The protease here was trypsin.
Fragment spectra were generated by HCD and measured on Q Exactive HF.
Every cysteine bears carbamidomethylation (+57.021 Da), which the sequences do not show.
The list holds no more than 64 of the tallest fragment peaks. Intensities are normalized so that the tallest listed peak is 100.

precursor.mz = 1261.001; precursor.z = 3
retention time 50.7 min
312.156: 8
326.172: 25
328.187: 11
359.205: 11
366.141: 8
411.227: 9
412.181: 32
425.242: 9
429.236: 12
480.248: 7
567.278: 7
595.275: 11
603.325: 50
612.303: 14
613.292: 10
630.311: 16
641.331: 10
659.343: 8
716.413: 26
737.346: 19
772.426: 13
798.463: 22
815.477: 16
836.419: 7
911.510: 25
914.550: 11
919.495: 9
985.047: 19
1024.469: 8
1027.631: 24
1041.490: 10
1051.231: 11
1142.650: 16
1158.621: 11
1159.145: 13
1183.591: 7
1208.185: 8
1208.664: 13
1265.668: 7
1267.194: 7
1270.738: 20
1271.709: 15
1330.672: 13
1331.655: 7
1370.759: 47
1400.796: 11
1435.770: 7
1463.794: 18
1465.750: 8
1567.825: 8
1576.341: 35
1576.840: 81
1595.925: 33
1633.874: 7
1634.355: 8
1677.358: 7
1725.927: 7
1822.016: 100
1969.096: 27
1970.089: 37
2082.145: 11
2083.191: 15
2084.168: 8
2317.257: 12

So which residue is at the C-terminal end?
R (arginine).

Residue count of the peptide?
Peptide length = 34 residues.

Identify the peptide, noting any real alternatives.
VDLTSNPQGEPLDVSFLFPEPVEKDLVVLPFPSR
Confidence: 99%

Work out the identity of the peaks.
359.205 -> y3, 603.325 -> y5, 716.413 -> y6, 815.477 -> y7, 914.550 -> y8, 1027.631 -> y9, 1142.650 -> y10, 1270.738 -> y11, 1595.925 -> y14, 798.463 -> y14++, 1822.016 -> y16, 911.510 -> y16++, 1969.096 -> y17, 985.047 -> y17++, 2082.145 -> y18, 1158.621 -> y20++, 1208.185 -> y21++, 1265.668 -> y22++, 1370.759 -> y24++, 1463.794 -> y26++, 1576.341 -> y28++, 328.187 -> b3, 429.236 -> b4, 630.311 -> b6, 1041.490 -> b10, 1567.825 -> y28-NH3++, 411.227 -> b4-H2O, 612.303 -> b6-H2O, 613.292 -> b6-NH3, 1024.469 -> b10-NH3, 326.172 -> internal PLD, 412.181 -> internal PQGE, 425.242 -> internal PLDV, 659.343 -> internal PLDVSF, 1576.840 -> y28++ isotope, 1970.089 -> y17 isotope

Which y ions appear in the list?
y3, y5, y6, y7, y8, y9, y10, y11, y14, y16, y17, y18, y20, y21, y22, y24, y26 and y28.

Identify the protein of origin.
Fetuin B (FETUB, F1SFI6), residues 323 to 356; the same sequence is also encoded elsewhere (other genes: 1).

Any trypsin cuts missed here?
1 in total, after K24.

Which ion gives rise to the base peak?
The peak at m/z 1822.016 comes from y16, that is, the last 16 residues (PEPVEKDLVVLPFPSR), charge 1+.